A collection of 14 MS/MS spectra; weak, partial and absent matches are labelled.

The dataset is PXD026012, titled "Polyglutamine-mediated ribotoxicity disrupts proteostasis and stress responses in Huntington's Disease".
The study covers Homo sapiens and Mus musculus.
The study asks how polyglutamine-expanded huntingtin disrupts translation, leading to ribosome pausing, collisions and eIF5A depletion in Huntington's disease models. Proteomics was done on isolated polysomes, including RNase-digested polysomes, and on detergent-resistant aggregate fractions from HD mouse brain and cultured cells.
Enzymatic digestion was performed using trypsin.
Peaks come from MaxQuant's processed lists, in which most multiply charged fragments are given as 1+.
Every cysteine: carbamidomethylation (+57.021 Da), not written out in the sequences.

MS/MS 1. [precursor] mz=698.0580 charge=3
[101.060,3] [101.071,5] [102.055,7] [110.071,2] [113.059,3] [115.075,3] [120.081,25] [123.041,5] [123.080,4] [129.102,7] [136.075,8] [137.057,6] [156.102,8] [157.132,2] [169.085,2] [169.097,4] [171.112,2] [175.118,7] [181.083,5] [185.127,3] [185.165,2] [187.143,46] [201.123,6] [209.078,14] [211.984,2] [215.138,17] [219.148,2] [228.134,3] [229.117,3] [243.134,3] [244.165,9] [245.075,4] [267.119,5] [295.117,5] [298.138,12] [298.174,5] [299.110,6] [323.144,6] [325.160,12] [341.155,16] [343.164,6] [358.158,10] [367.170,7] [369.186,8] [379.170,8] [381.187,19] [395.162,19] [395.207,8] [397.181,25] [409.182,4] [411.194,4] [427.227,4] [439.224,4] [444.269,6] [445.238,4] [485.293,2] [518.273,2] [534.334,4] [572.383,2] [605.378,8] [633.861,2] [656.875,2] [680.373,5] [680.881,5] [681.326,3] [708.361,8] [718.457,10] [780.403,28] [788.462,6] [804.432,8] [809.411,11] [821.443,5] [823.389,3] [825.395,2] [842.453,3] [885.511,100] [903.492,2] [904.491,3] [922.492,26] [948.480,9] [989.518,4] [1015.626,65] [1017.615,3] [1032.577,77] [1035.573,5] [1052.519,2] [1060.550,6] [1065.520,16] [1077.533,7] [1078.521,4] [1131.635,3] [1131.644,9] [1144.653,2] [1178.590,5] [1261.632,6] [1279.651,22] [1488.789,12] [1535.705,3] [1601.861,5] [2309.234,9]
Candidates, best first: {"KAGNFYVPAEPK(lac)LAFVIR": "75%"}
Fragment assignments: immonium E at 102.055 | b3-H2O(2+) at 120.081 | immonium Y at 136.075 | y1 at 175.118 | b8(2+) at 439.224 | b5 at 518.273 | y4 at 534.334 | y5 at 605.378 | y11(2+) at 656.875 | b6 at 681.326 | y6 at 718.457 | b7 at 780.403 | b9 at 948.480 | y8 at 1015.626 | b10 at 1077.533 | y9 at 1144.653

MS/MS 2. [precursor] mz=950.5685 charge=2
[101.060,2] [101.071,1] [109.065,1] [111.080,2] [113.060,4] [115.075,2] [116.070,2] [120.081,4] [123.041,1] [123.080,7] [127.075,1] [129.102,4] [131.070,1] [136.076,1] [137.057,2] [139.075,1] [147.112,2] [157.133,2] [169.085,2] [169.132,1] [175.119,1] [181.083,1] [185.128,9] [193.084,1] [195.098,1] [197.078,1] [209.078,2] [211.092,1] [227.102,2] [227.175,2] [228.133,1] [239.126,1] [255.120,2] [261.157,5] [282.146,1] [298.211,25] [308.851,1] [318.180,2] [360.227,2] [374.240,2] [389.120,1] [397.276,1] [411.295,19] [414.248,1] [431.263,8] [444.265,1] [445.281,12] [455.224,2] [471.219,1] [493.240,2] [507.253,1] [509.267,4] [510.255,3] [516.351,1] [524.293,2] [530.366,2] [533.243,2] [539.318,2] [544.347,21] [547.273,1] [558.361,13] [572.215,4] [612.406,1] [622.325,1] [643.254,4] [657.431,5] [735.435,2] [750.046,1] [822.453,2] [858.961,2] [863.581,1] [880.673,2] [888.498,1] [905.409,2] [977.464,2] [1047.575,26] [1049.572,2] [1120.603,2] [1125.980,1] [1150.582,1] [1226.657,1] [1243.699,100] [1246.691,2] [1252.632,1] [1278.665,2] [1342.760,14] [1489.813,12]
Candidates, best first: {"AIIIFVPVPQLK(lac)SFQK": "75%"}
Fragment assignments: immonium Q at 101.071 | immonium F at 120.081 | y1-H2O at 129.102 | y1 at 147.112 | a2 at 157.133 | b2 at 185.128 | int(II) at 227.175 | int(IF) at 261.157 | b3 at 298.211 | int(IFV) at 360.227 | int(IIF) at 374.240 | b4 at 411.295 | y4 at 509.267 | y8(2+) at 524.293 | a5 at 530.366 | int(PQLK(lac)) at 539.318 | b5 at 558.361 | b6 at 657.431 | int(PVPQLK(lac)) at 735.435 | y6 at 822.453 | y8 at 1047.575 | y10-NH3 at 1226.657 | y10 at 1243.699 | y11 at 1342.760 | y12 at 1489.813

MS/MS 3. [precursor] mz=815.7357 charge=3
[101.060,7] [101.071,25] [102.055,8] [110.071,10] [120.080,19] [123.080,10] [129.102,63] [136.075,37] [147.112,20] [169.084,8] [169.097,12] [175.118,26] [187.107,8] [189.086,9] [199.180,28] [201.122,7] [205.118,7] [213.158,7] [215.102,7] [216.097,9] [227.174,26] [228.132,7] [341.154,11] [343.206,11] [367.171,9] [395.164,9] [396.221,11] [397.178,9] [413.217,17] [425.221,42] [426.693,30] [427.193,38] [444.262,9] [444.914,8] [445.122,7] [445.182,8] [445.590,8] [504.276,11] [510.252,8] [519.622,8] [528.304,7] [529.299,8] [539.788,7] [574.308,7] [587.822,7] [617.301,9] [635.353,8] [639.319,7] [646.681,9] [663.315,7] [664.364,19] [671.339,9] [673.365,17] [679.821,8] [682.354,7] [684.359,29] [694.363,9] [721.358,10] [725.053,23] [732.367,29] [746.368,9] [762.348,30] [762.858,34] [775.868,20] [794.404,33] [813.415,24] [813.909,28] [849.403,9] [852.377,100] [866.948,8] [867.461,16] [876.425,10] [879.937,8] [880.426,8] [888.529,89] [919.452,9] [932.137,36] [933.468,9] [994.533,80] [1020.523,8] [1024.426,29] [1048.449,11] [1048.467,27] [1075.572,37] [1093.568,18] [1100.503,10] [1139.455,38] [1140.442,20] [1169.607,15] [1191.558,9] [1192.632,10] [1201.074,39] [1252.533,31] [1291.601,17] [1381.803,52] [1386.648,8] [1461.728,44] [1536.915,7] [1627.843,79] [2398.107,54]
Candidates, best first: {"IITKGTQTYSVLDGDPSENYSR via the M+1 peak": "90%"}
Bond coverage: 7 of 21
Protein match: DNA mismatch repair protein Msh6 (Msh6, P54276)
Residues: 515-536
Fragment assignments: immonium Q at 101.071 | immonium E at 102.055 | immonium Y at 136.075 | y1 at 175.118 | a2 at 199.180 | b2 at 227.174 | y7(2+) at 426.693 | y7(2+) 13C at 427.193 | b11-H2O(2+) at 587.822 | y7 at 852.377 | b17-H2O(2+) at 879.937 | b17-NH3(2+) at 880.426 | y9 at 1024.426 | b10-H2O at 1075.572 | b10 at 1093.568 | y20-H2O(2+) at 1100.503 | y10 at 1139.455 | y11 at 1252.533

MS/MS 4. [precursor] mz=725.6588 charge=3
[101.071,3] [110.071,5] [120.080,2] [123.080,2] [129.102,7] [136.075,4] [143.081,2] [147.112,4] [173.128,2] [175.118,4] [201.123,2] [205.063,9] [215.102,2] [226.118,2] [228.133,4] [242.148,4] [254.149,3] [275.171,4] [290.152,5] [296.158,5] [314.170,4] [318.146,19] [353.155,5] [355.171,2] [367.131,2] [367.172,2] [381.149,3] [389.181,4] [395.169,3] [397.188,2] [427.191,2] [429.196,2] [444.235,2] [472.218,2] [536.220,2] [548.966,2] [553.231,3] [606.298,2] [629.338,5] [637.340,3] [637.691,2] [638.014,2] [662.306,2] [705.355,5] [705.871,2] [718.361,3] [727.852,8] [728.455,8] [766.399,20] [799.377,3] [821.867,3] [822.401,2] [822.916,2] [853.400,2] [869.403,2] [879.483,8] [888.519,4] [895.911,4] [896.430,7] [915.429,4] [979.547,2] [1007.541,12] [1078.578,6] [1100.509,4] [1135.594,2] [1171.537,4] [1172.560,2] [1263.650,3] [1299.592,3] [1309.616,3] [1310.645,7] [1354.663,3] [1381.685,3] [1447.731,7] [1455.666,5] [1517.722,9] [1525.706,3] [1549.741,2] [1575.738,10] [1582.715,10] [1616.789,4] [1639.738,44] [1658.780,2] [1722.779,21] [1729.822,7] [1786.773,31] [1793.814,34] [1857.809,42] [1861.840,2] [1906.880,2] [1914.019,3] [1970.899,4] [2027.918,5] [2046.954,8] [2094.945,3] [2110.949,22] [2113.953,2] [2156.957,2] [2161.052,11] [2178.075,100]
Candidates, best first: no confident match

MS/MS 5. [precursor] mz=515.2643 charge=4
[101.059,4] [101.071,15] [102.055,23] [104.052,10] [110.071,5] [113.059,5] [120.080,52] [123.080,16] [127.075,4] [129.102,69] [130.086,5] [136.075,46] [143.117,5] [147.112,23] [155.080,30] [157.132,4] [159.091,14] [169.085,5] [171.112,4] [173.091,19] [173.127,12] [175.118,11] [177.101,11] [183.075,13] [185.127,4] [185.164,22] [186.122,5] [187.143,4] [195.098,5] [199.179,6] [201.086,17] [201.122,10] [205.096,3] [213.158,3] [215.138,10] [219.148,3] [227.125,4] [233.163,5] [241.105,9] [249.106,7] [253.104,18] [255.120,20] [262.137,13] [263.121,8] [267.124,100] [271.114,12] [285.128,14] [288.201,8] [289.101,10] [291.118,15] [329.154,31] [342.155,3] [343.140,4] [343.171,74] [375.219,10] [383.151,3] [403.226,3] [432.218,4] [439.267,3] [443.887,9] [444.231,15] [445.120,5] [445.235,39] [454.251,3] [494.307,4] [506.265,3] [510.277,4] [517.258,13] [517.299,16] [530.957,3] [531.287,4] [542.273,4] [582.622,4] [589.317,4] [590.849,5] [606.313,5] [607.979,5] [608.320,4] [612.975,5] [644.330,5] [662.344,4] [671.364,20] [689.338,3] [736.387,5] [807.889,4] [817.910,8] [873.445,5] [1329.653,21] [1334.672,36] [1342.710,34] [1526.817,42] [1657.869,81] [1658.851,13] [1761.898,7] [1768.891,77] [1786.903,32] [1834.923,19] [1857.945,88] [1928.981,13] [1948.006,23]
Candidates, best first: {"EAAEMGKGSFK(me2)YAWVLDK": "70%"}
Fragment assignments: a1 at 102.055 | immonium M at 104.052 | immonium F at 120.080 | y1-H2O at 129.102 | y1-NH3 at 130.086 | immonium Y at 136.075 | y1 at 147.112 | immonium W at 159.091 | a2 at 173.091 | b2-H2O at 183.075 | b2 at 201.086 | y2 at 262.137 | y3 at 375.219 | b4-H2O at 383.151 | y11-H2O(2+) at 662.344 | y11(2+) at 671.364 | y13 at 1526.817 | y14 at 1657.869 | y15-H2O at 1768.891 | y15 at 1786.903 | y16 at 1857.945 | y17 at 1928.981

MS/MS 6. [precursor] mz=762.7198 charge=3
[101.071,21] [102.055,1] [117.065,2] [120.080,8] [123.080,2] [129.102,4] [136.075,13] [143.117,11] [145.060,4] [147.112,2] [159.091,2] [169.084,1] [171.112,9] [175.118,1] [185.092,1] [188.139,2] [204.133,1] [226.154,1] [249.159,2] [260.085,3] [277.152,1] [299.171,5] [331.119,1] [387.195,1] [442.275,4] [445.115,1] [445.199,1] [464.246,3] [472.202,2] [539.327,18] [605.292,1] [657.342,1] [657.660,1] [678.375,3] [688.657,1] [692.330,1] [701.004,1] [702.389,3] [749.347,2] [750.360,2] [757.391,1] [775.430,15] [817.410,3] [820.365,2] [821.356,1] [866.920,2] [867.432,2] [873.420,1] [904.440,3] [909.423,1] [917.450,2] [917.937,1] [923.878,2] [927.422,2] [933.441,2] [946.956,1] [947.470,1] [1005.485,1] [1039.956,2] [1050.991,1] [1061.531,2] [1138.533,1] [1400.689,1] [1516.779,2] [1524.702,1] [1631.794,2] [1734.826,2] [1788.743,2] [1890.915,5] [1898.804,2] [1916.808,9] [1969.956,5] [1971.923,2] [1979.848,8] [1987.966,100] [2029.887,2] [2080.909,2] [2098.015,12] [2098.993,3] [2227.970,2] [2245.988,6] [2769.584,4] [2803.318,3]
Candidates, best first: no reliable match

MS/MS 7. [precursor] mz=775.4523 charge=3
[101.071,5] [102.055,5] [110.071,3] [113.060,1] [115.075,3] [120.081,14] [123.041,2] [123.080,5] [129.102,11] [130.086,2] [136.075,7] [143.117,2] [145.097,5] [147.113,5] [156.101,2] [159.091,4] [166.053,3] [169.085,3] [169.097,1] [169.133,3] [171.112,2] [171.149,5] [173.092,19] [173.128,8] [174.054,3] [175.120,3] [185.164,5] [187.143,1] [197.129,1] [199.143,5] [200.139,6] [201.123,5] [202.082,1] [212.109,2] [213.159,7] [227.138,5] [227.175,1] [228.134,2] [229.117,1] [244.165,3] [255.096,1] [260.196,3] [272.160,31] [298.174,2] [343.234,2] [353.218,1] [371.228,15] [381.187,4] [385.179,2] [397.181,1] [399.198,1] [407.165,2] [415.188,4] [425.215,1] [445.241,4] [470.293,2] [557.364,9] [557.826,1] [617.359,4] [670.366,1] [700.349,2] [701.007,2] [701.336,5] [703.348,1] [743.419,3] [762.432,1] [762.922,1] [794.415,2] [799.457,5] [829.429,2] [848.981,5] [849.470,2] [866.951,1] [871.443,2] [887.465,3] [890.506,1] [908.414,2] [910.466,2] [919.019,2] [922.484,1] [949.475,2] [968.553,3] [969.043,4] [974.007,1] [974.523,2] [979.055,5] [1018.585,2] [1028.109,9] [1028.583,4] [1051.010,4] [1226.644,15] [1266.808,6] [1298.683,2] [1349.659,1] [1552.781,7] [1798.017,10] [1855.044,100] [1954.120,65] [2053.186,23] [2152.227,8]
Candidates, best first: {"TAVVVGTVTDDVRILEVPK(lac)LK": "70%"}
Fragment assignments: immonium E at 102.055 | y1-H2O at 129.102 | y1-NH3 at 130.086 | int(AV-CO) at 143.117 | a2 at 145.097 | y1 at 147.113 | int(VP-CO) at 169.133 | int(AV) at 171.112 | int(VV-CO) at 171.149 | b2 at 173.092 | int(TV-CO) at 173.128 | int(VP) at 197.129 | int(VV) at 199.143 | int(TV) at 201.123 | int(IL) at 227.175 | int(EV) at 229.117 | a3 at 244.165 | y2 at 260.196 | b3 at 272.160 | int(PK(lac)) at 298.174 | a4 at 343.234 | b4-H2O at 353.218 | b4 at 371.228 | b5 at 470.293 | y4 at 557.364 | y13(2+) at 799.457 | y15-H2O(2+) at 890.506 | y16-H2O(2+) at 919.019 | y17-H2O(2+) at 968.553 | y17-NH3(2+) at 969.043 | y18-NH3(2+) at 1018.585 | y10 at 1266.808 | y15 at 1798.017 | y16 at 1855.044 | y17 at 1954.120 | y18 at 2053.186

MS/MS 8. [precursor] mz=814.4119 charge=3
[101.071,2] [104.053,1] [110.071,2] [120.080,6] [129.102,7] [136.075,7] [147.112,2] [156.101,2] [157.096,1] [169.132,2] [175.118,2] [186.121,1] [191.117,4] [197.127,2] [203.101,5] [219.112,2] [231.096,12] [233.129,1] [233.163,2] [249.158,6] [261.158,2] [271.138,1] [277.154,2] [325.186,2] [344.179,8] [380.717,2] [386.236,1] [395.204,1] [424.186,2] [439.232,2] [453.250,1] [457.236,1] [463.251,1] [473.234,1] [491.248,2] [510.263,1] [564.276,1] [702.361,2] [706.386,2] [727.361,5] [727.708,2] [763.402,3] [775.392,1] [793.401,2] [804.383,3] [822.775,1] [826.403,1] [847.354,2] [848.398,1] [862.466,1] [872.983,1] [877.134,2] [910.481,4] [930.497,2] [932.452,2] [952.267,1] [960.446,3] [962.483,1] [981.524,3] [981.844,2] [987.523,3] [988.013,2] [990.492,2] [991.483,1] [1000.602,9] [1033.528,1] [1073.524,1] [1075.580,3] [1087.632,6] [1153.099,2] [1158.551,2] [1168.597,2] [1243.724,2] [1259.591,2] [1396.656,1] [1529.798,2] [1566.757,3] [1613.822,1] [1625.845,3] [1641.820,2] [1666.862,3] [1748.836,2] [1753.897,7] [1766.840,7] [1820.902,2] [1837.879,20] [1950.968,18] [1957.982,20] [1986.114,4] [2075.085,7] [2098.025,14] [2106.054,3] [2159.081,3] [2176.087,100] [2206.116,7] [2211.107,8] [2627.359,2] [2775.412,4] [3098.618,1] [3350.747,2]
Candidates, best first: {"TELFIAAEGIHTGQFVYCGK(lac)K": "75%"}
Fragment assignments: immonium Q at 101.071 | immonium H at 110.071 | immonium F at 120.080 | y1-H2O at 129.102 | immonium Y at 136.075 | y1 at 147.112 | a2 at 203.101 | b2 at 231.096 | b3 at 344.179 | y3-H2O at 386.236 | a4 at 463.251 | b4-H2O at 473.234 | b4 at 491.248 | y4 at 564.276 | y6 at 826.403 | y14(2+) at 848.398 | y9 at 1158.551 | y10 at 1259.591 | y11 at 1396.656 | y13 at 1566.757 | y15-H2O at 1748.836 | y15 at 1766.840 | y16 at 1837.879 | y17 at 1950.968 | y18 at 2098.025 | y19 at 2211.107

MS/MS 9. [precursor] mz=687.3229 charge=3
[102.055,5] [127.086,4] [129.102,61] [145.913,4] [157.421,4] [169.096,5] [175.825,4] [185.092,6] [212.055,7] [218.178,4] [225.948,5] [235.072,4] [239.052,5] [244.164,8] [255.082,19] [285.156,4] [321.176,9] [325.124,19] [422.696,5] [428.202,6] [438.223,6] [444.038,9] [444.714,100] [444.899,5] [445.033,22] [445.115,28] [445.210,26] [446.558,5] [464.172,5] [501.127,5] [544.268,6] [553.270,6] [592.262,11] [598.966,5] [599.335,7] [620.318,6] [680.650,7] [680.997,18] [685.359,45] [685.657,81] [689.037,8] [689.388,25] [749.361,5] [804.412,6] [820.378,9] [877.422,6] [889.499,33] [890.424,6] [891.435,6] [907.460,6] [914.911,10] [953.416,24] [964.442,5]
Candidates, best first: {"TKSKTEEATEGM(ox)EEAVSSK via the M+2 peak": "85%"}
Bond coverage: 7 of 18
Protein match: Nucleolar RNA helicase 2 (Ddx21, Q9JIK5)
Residues: 36-54
Fragment assignments: immonium E at 102.055 | y1-H2O at 129.102 | y3 at 321.176 | b8(2+) at 438.223 | b10-H2O(2+) at 544.268 | b10(2+) at 553.270 | y11(2+) at 592.262 | y6 at 620.318 | prec-H2O(3+) at 680.650 | y7 at 749.361 | b7 at 804.412 | y17(2+) at 914.911 | y9 at 953.416

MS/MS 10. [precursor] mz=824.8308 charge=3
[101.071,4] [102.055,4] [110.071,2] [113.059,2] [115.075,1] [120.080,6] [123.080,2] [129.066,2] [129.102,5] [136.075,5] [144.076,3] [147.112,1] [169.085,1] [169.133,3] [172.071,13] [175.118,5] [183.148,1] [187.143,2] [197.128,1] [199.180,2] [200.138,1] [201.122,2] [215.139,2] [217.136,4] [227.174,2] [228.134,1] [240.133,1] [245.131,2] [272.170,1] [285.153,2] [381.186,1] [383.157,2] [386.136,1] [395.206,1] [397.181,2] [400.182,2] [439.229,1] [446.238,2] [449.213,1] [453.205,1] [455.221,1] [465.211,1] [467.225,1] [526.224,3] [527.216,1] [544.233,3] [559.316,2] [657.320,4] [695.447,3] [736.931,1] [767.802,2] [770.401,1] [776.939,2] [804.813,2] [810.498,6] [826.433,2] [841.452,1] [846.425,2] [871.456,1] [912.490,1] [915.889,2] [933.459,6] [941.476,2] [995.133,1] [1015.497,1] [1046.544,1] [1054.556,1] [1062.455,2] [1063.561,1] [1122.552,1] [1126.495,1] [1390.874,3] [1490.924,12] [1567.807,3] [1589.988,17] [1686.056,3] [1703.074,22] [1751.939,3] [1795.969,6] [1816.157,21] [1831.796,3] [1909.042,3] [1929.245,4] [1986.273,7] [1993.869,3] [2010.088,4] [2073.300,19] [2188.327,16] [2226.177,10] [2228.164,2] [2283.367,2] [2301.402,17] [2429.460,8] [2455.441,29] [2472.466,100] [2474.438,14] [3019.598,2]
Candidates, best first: {"(carb)-QLDSGLLLVTGPLVINRVPLRR": "90%"}
Bond coverage: 11 of 21
Protein match: Large ribosomal subunit protein eL6 (Rpl6, P47911)
Residues: 175-196
Fragment assignments: immonium Q at 101.071 | a1 at 144.076 | b1 at 172.071 | y1 at 175.118 | b2 at 285.153 | b3-NH3 at 383.157 | b3 at 400.182 | b5-H2O at 526.224 | b5 at 544.233 | b6 at 657.320 | y12(2+) at 695.447 | y21(3+) at 767.802 | b7 at 770.401 | y13 at 1490.924 | y14 at 1589.988 | y15-NH3 at 1686.056 | y15 at 1703.074 | y16 at 1816.157 | y17 at 1929.245 | y18 at 1986.273 | y19 at 2073.300 | y20 at 2188.327 | y21 at 2301.402 | prec at 2472.466

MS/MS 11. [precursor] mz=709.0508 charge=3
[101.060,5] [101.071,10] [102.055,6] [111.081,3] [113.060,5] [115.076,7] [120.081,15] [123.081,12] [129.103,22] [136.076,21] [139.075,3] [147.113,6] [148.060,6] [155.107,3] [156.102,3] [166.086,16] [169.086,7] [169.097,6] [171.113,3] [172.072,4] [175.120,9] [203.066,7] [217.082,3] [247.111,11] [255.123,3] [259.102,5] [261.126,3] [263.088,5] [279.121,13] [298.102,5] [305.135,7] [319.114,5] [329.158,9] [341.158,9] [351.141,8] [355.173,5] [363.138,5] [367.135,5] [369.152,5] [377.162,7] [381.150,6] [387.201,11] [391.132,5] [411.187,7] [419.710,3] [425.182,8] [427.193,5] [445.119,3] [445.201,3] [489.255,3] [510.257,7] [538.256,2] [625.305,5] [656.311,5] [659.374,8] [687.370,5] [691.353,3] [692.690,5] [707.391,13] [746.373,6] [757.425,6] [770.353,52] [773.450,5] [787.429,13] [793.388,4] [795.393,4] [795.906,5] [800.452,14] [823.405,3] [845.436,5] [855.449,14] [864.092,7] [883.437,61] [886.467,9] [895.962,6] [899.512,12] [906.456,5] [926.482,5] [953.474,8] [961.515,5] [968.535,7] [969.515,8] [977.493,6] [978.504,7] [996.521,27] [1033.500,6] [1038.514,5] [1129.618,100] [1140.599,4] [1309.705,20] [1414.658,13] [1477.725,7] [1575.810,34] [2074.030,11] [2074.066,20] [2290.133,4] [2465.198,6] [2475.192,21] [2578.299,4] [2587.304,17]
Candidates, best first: {"DGRGAAQNIIPASTGAAK(lac)AVGK": "35%"}
Fragment assignments: immonium Q at 101.071 | y1-H2O at 129.103 | y1 at 147.113 | b3 at 329.158 | b4-NH3 at 369.152 | b7 at 656.311 | b8 at 770.353 | y8 at 773.450 | b9 at 883.437 | y20-NH3(2+) at 968.535 | b10-H2O at 978.504 | b10 at 996.521 | y12 at 1129.618

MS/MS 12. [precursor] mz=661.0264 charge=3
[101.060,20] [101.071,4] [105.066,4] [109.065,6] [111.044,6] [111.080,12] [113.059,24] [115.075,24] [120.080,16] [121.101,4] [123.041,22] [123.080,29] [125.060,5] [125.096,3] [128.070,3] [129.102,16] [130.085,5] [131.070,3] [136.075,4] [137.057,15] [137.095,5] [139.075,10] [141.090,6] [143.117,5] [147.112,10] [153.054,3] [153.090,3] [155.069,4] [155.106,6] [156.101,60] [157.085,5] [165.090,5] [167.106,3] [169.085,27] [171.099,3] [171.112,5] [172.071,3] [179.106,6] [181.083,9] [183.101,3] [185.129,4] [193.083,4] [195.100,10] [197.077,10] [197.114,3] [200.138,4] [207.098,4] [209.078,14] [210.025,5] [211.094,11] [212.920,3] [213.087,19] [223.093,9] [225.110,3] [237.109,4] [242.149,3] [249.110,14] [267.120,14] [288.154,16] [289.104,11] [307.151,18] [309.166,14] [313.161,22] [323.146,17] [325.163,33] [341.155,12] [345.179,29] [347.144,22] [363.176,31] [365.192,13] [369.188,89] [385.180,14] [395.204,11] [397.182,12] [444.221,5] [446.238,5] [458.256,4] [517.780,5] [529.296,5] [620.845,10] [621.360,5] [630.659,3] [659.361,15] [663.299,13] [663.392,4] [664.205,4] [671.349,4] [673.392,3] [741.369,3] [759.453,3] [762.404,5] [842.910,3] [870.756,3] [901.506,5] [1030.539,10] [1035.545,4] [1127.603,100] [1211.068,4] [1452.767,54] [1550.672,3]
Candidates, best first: {"SK(lac)GLAPDLPEDLYHLIK": "75%"}
Fragment assignments: y1-H2O at 129.102 | y1-NH3 at 130.085 | immonium Y at 136.075 | y1 at 147.112 | int(GLA) at 242.149 | b2 at 288.154 | b3 at 345.179 | b4 at 458.256 | b5 at 529.296 | y10(2+) at 620.845 | y5 at 673.392 | b7 at 741.369 | y13(2+) at 762.404 | y7 at 901.506 | y8 at 1030.539 | y9 at 1127.603 | y12 at 1452.767

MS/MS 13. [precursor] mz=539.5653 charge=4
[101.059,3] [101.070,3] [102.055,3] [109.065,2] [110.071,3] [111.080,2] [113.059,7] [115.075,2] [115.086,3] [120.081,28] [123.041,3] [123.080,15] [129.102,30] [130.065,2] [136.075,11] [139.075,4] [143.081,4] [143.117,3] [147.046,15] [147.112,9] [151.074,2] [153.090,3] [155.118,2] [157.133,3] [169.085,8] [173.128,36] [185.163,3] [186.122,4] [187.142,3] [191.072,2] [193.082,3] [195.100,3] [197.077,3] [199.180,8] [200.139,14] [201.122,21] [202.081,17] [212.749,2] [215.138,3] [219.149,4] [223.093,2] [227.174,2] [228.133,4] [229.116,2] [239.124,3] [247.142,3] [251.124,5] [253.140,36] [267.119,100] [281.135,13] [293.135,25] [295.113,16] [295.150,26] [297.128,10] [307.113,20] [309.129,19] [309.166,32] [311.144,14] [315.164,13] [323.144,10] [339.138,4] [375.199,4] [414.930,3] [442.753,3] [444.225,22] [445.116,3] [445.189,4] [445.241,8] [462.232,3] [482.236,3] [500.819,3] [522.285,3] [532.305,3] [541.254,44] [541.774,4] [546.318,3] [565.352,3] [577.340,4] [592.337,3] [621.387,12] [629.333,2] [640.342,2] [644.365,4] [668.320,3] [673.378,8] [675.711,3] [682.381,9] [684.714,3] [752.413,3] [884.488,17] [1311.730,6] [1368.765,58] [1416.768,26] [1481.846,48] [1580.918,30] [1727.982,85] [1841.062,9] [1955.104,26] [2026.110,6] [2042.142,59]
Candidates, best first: {"LSNIFVIGKGNKPW(ox)ISLPR": "45%"}
Fragment assignments: immonium F at 120.081 | a2 at 173.128 | b2 at 201.122 | y4-NH3(2+) at 228.133 | b3 at 315.164 | int(NIF) at 375.199 | y7(2+) at 442.753 | int(SNIF) at 462.232 | y10(2+) at 592.337 | y7 at 884.488 | y11 at 1311.730 | y12 at 1368.765 | y13 at 1481.846 | y14 at 1580.918 | y15 at 1727.982 | y16 at 1841.062 | y17 at 1955.104 | y18 at 2042.142

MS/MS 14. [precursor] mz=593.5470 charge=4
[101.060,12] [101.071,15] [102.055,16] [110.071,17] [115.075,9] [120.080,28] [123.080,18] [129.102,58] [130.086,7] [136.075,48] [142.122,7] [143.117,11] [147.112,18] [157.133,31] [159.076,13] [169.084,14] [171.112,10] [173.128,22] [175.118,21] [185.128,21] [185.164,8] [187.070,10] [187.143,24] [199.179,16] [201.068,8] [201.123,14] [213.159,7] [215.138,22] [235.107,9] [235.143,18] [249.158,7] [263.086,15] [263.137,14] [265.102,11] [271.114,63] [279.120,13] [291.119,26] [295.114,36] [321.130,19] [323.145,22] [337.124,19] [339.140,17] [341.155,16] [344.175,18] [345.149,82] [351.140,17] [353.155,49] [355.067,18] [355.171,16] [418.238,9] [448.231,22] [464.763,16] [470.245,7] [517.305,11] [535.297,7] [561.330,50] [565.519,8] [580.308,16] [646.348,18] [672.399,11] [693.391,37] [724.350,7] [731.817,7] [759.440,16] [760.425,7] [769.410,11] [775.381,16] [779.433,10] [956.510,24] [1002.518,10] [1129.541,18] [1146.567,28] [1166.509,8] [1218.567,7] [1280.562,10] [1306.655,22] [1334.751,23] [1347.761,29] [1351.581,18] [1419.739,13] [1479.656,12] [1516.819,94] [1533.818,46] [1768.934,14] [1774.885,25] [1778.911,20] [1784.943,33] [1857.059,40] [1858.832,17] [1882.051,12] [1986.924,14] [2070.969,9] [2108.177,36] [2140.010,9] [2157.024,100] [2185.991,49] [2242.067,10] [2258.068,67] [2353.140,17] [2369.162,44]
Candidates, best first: unidentified